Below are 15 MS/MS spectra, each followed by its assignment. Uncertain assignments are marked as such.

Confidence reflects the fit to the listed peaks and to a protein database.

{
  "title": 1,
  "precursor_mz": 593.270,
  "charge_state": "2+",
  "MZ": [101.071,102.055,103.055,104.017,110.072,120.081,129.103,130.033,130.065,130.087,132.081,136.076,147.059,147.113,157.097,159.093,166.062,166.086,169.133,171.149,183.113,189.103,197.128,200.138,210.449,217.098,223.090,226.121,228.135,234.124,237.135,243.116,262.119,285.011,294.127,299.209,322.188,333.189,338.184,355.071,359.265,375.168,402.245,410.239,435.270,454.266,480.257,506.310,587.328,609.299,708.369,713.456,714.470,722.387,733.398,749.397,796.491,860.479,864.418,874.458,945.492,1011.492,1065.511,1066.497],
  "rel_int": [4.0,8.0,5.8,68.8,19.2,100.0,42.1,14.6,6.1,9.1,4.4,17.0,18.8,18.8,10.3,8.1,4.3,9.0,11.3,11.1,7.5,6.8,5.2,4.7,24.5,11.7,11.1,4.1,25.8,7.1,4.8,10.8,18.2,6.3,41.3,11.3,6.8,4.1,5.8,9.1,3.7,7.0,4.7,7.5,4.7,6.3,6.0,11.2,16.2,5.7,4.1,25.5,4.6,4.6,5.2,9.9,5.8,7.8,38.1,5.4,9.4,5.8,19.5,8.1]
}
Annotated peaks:
  102.06 imm(E)
  120.08 imm(F)
  147.06 a1
  294.13 a2
  322.19 y2
  435.27 y3
  506.31 y4
  749.40 y6
  864.42 y7
  1011.49 y8
Assignment: C[+71.0371]FDNEALFR (0.80)

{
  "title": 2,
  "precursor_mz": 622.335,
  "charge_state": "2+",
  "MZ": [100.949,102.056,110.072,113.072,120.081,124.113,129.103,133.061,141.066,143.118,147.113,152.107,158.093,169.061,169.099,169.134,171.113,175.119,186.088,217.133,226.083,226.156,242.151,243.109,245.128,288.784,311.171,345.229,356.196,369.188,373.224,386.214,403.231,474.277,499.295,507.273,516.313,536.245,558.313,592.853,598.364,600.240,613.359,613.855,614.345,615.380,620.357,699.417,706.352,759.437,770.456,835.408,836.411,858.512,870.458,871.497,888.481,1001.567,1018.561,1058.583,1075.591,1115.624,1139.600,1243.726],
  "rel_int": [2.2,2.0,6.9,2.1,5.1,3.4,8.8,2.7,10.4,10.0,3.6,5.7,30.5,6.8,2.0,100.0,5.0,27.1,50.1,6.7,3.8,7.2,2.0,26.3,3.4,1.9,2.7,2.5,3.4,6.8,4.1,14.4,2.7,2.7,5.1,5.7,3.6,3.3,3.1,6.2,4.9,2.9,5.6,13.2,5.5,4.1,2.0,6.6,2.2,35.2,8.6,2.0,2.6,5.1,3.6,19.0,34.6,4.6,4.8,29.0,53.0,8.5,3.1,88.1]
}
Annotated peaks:
  102.06 imm(E)
  158.09 a2
  169.06 b2-17
  175.12 y1
  186.09 b2
  226.08 b3-17
  242.15 int AGL
  243.11 b3
  356.20 b4
  403.23 y3
  499.30 y4-17
  516.31 y4
  598.36 y5-17
  615.38 y5
  759.44 y7
  870.46 y8-18
  888.48 y8
  1001.57 y9
  1058.58 y10
Assignment: NAGLEGSVIVER (0.99)

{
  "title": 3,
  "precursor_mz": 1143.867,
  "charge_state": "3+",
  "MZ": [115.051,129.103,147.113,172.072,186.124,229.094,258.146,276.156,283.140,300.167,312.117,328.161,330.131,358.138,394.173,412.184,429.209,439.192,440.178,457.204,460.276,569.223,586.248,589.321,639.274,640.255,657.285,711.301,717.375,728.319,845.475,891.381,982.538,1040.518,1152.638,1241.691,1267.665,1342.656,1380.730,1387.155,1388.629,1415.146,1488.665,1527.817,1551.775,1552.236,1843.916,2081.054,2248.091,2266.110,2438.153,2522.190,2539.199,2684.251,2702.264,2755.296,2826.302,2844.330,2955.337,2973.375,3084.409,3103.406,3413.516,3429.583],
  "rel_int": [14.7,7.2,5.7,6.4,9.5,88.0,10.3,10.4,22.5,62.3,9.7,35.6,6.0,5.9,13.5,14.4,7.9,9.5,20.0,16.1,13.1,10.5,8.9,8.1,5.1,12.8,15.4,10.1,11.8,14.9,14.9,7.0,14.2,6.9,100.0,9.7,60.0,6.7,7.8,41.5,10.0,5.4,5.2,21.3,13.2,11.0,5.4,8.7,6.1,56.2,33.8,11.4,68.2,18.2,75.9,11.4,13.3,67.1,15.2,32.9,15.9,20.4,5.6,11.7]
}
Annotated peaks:
  115.05 b2
  129.10 y1-18
  147.11 y1
  172.07 int GN
  229.09 b3
  258.15 y2-18
  276.16 y2
  300.17 a4
  312.12 int EEA-18
  328.16 b4
  330.13 int EEA
  429.21 a5
  439.19 b5-18
  440.18 b5-17
  457.20 b5
  460.28 y4
  569.22 b6-17
  586.25 b6
  589.32 y5
  639.27 b7-18
  640.26 b7-17
  657.29 b7
  711.30 b8-17
  717.38 y6
  728.32 b8
  845.48 y7
  891.38 b9
  982.54 y8
  1040.52 y18^2+
  1152.64 y10
  1267.67 y11
  1380.73 y12
  1387.16 y25^2+
  1527.82 y13
  1843.92 y16
  2248.09 y20-18
  2266.11 y20
  2438.15 y22
  2522.19 y23-17
  2539.20 y23
  2684.25 y24-18
  2702.26 y24
  2755.30 y25-18
  2826.30 y26-18
  2844.33 y26
  2955.34 y27-18
  2973.38 y27
  3084.41 y28-18
  3429.58 prec
Assignment: GGNVEEAAYTGDGEHVNSDFLN(deam)GLHKQEAIEK (0.99)

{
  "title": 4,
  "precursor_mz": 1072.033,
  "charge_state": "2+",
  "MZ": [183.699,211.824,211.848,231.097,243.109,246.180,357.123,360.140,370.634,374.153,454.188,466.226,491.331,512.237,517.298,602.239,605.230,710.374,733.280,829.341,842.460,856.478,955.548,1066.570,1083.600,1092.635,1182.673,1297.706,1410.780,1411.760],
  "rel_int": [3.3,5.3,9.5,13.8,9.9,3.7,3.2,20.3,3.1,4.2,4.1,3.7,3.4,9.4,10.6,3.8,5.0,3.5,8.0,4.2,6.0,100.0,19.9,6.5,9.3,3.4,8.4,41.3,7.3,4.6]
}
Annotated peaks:
  231.10 b2
  243.11 int NQ
  246.18 y2
  360.14 b3
  512.24 int PE(me)VGD
  517.30 y5
  605.23 b5
  733.28 b6
  829.34 b7-17
  856.48 y8
  955.55 y9
  1066.57 y10-17
  1083.60 y10
  1182.67 y11
  1297.71 y12
  1410.78 y13
Assignment: TEEMNQIDVQVPE(me)VGDVVK (0.85)

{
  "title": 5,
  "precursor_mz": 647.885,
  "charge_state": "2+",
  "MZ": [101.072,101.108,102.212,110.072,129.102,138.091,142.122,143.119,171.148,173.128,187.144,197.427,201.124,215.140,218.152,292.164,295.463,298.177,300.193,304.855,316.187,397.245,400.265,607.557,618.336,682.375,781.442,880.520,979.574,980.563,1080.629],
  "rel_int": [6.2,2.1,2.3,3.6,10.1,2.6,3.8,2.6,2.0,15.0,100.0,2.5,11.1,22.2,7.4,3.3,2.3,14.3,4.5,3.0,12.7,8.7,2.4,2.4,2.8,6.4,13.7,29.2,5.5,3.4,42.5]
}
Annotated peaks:
  101.11 imm(K)
  129.10 y1-18
  173.13 int TV-28
  187.14 a2
  201.12 int TV
  215.14 b2
  292.16 int YK
  298.18 b3-18
  300.19 int TVV
  316.19 b3
  397.25 b4-18
  682.38 y5
  781.44 y6
  880.52 y7
  979.57 y8
  1080.63 y9
Assignment: TITVVVE(me)TYKK (0.80) or TITVVVETYK(me)K (0.05)
Too few site-determining ions to place the modification firmly.

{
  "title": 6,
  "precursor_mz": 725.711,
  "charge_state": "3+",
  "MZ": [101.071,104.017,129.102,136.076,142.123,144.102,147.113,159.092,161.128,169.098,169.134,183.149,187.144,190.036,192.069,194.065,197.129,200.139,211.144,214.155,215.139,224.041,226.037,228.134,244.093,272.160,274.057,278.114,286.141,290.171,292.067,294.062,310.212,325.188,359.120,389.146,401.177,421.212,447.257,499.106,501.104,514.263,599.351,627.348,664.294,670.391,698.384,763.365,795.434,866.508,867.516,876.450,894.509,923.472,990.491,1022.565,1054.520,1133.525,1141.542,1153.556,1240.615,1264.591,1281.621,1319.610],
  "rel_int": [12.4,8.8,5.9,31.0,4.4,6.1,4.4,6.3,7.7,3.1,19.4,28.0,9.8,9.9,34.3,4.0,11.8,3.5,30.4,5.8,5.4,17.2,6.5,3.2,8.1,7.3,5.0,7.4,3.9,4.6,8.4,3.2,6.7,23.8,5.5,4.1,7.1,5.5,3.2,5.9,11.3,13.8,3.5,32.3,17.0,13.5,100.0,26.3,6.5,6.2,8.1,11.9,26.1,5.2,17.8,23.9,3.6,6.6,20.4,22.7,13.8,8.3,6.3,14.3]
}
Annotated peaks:
  101.07 imm(Q)
  129.10 y1-18
  136.08 imm(Y)
  147.11 y1
  169.10 int AP
  169.13 int PV-28
  197.13 int PV
  200.14 int VQ-28
  228.13 int VQ
  244.09 int NE
  272.16 y2-18
  278.11 int YN
  290.17 y2
  325.19 int PVQ
  401.18 b3
  421.21 y3
  514.26 b4
  599.35 a5
  627.35 b5
  664.29 y5
  670.39 a6
  698.38 b6
  763.37 y6
  795.43 b7
  866.51 a8
  876.45 y7
  894.51 b8
  990.49 y8
  1022.57 b9
  1153.56 y9
  1264.59 y10-17
  1281.62 y10
Assignment: REDLIAPVQYNLVNEME(me)K (0.90)

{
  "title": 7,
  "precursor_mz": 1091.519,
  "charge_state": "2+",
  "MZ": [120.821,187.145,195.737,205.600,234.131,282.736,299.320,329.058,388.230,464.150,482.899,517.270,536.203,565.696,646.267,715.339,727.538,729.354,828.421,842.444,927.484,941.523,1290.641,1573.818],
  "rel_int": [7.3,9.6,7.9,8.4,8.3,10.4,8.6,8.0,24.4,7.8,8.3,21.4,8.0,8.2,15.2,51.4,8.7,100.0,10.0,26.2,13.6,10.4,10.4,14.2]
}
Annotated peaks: no assignments
Assignment: none found

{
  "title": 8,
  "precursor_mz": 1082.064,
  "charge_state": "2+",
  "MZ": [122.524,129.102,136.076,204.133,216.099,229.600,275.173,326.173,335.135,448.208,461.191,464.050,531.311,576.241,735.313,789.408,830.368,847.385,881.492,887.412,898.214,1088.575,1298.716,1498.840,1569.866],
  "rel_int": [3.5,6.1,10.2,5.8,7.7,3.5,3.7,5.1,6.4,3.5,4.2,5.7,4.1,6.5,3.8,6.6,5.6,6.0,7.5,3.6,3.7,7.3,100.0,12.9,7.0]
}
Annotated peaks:
  129.10 y1-18
  136.08 imm(Y)
  204.13 y2
  216.10 int NT
  275.17 y3
  335.14 b3
  531.31 y5
  576.24 b6-18
  789.41 y7
  847.39 b9-18
  1088.58 y10
  1298.72 y12
  1498.84 y14
  1569.87 y15
Assignment: YGNTSAASIPISLVEELE(me)AGK (0.35)

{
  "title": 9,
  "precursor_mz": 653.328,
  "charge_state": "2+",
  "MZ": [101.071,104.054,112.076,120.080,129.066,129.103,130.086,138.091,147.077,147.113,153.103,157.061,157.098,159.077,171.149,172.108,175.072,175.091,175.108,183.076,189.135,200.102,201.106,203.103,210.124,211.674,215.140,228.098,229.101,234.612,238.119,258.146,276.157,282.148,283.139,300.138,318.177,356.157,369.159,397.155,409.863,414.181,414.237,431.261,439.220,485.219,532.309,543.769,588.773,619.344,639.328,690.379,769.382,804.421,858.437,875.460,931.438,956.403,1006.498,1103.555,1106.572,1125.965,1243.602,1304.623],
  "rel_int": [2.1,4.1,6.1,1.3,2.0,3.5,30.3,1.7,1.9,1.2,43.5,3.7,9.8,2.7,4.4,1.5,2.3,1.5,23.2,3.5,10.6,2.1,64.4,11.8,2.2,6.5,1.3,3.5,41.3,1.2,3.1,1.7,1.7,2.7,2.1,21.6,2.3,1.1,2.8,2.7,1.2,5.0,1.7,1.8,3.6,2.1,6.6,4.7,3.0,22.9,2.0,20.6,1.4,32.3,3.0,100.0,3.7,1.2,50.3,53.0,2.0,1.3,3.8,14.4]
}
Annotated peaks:
  104.05 imm(M)
  159.08 int AS
  172.11 y1-17
  175.11 a2
  189.14 y1
  201.11 int PM-28
  203.10 b2
  215.14 int TI
  229.10 int PM
  282.15 b3-18
  300.14 int PMA
  318.18 y2
  414.18 int PMAN
  414.24 y3-17
  431.26 y3
  485.22 int PMANA
  532.31 y4
  543.77 y10-17^2+
  619.34 y5
  690.38 y6
  804.42 y7
  858.44 y8-17
  875.46 y8
  1006.50 y9
  1103.56 y10
Assignment: TTPMANASTIER(me) (0.85)

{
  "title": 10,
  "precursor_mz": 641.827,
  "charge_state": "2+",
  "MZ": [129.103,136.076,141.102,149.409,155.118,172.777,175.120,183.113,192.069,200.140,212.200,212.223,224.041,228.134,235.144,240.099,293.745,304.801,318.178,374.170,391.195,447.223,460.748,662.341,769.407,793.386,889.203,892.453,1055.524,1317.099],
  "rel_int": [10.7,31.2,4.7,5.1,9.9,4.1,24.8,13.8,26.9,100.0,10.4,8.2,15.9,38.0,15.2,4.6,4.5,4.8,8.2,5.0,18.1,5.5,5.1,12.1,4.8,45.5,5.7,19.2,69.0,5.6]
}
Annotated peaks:
  136.08 imm(Y)
  175.12 y1
  200.14 a2
  228.13 b2
  318.18 y2
  374.17 b3-17
  391.20 b3
  447.22 y3
  662.34 y5
  793.39 y6
  892.45 y7
  1055.52 y8
Assignment: NIYVMSKEE(me)R (0.80) or NIYVMSKE(me)ER (0.10)
Too few site-determining ions to place the modification firmly.

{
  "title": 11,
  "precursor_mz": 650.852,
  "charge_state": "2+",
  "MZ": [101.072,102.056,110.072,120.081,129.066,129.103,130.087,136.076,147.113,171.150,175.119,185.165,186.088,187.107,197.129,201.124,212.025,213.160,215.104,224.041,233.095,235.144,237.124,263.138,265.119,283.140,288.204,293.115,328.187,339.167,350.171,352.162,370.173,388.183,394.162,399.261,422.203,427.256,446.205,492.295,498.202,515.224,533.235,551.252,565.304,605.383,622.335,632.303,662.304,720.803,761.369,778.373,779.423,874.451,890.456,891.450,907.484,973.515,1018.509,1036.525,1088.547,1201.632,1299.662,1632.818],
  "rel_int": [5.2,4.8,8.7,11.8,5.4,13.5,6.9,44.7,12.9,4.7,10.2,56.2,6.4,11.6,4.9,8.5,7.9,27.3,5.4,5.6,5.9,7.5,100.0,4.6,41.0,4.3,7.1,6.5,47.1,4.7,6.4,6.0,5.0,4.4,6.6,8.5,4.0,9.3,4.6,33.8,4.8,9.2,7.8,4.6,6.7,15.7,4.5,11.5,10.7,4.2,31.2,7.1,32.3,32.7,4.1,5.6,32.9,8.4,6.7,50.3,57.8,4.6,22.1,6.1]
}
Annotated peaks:
  102.06 imm(E)
  129.10 y1-18
  130.09 y1-17
  147.11 y1
  185.17 a2
  213.16 b2
  328.19 b3
  399.26 a4
  427.26 b4
  662.30 y5
  761.37 y6
  874.45 y7
  973.52 y8
  1088.55 y9
  1201.63 y10
Assignment: VLDVIVNEE(me)EK (0.30) or VLDVIVNE(me)EEK (0.30) or VLDVIVNEEE(me)K (0.30)
Too few site-determining ions to place the modification firmly.

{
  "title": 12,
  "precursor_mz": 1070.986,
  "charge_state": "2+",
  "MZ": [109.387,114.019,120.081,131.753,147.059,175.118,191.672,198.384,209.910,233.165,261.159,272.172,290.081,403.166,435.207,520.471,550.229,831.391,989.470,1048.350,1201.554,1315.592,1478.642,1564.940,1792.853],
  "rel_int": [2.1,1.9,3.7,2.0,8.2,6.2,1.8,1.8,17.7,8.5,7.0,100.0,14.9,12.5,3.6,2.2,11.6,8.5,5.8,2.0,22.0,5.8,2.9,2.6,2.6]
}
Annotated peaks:
  120.08 imm(F)
  175.12 y1
  233.17 a2
  261.16 b2
  272.17 y2
  290.08 int C[+71.0371]D
  403.17 int IC[+71.0371]D
  435.21 b3
  550.23 b4
  831.39 y7
  989.47 y9
  1201.55 y11
  1315.59 y12
  1478.64 y13
Assignment: FIC[+71.0371]DIYNPDGTPFE[+14.0157]GDPR (0.25) or FIC[+71.0371]DIYNPDGTPFEGD[+14.0157]PR (0.10)
Too few site-determining ions to place the modification firmly.

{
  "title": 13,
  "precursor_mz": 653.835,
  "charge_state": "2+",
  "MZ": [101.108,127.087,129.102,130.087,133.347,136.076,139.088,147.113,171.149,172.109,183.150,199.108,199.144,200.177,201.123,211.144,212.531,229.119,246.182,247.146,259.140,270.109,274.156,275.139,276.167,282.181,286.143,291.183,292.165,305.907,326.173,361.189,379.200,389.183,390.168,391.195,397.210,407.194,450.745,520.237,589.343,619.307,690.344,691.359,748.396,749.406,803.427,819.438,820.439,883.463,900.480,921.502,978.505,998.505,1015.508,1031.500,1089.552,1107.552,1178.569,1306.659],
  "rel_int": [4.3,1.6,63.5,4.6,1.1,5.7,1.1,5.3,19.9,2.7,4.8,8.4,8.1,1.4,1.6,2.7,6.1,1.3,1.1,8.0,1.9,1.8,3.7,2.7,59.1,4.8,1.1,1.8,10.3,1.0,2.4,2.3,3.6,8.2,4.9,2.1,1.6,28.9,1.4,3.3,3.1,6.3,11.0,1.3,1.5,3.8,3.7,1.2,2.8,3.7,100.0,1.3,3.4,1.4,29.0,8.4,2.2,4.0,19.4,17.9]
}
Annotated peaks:
  101.11 a1
  136.08 imm(Y)
  172.11 y1-17
  183.15 int PL-28
  201.12 int VE-28
  211.14 int PL
  229.12 int VE
  259.14 y2-17
  274.16 b2-18
  275.14 b2-17
  276.17 y2
  282.18 int PLA
  292.17 b2
  326.17 int DPL
  379.20 a3
  389.18 b3-18
  390.17 b3-17
  391.20 y3
  397.21 int DPLA
  407.19 b3
  450.75 y8^2+
  520.24 y4
  619.31 y5
  690.34 y6
  803.43 y7
  883.46 y8-17
  900.48 y8
  1015.51 y9
  1031.50 b9
  1178.57 y10
  1306.66 prec
Assignment: KYDPLAVEDSR(me) (0.90)

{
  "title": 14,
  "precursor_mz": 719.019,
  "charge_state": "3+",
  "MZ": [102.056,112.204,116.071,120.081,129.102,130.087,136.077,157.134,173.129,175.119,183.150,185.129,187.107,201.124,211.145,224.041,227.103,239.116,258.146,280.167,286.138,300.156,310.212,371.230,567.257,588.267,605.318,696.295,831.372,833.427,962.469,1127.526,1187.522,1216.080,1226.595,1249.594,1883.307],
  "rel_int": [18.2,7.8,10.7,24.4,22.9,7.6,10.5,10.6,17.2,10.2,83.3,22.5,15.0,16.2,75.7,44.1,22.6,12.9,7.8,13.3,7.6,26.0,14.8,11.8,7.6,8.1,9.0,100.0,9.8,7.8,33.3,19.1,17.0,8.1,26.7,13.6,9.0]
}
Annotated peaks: no assignments
Assignment: unassigned

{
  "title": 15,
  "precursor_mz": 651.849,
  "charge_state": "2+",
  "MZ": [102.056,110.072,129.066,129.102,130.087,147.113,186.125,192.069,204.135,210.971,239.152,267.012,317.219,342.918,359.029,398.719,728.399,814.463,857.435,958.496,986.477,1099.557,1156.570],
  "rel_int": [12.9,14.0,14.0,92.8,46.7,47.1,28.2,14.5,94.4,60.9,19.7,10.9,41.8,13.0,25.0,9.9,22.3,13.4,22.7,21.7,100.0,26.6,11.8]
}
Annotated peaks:
  102.06 imm(E)
  129.10 y1-18
  130.09 y1-17
  147.11 y1
  186.13 y2-18
  204.14 y2
  239.15 b2-17
  317.22 y3
  728.40 b6
  857.44 b7
  986.48 b8
  1099.56 b9
  1156.57 b10
Assignment: VRDLTE(me)EELGK (0.50) or VRD(me)LTEEELGK (0.20) or VRDLTEE(me)ELGK (0.10) or VR(me)DLTEEELGK (0.05)
Too few site-determining ions to place the modification firmly.

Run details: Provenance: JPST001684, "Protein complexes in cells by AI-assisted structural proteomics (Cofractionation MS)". Biological source: Bacillus subtilis subsp. subtilis str. 168. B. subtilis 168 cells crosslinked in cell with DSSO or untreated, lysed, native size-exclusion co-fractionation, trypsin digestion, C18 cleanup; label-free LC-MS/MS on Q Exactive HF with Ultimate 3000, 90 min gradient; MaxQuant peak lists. The digestion used trypsin.